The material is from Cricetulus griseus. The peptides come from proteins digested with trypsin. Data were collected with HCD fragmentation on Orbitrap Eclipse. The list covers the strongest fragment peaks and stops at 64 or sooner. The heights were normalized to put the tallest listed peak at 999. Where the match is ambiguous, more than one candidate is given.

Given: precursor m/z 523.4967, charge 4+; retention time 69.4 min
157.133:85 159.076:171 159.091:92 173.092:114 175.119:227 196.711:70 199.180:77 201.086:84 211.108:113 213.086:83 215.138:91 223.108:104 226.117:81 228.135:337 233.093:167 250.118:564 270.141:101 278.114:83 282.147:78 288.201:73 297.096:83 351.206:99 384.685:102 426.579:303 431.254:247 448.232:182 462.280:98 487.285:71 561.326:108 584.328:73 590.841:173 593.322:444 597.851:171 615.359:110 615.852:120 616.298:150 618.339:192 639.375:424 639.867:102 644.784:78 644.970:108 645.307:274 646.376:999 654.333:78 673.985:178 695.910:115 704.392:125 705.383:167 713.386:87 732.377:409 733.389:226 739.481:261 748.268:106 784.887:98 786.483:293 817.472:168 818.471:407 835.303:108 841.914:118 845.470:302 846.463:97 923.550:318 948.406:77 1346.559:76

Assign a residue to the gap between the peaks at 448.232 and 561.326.
The peaks are 113.094 apart, matching leucine or isoleucine (L/I) with residue mass 113.084.

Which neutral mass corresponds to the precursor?
Multiplying (m/z − 1.00728) by 4 gives a neutral mass of 2089.958 Da.

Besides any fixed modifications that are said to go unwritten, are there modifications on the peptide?
No, there is none to report.

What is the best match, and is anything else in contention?
ASSYNHMDPDKLNGLWSR [confident, 99%]

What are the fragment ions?
y10²⁺ at 593.322 | y6 at 732.377 | y7 at 845.470 | y1 at 175.119 | y5 at 618.339 | y3 at 448.232 | y17³⁺ at 673.985 | b2 at 159.076 | y14²⁺ at 841.914 | y4 at 561.326 | y16³⁺ at 644.970 | y13²⁺ at 784.887 | imm. W at 159.091 | y10-H2O²⁺ at 584.328 | y8²⁺ at 487.285

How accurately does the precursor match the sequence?
The expected m/z is 523.4983, making the error -3.0 ppm.

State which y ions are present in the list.
y1, y3, y4, y5, y6, y7, y8, y10, y13, y14, y16 and y17.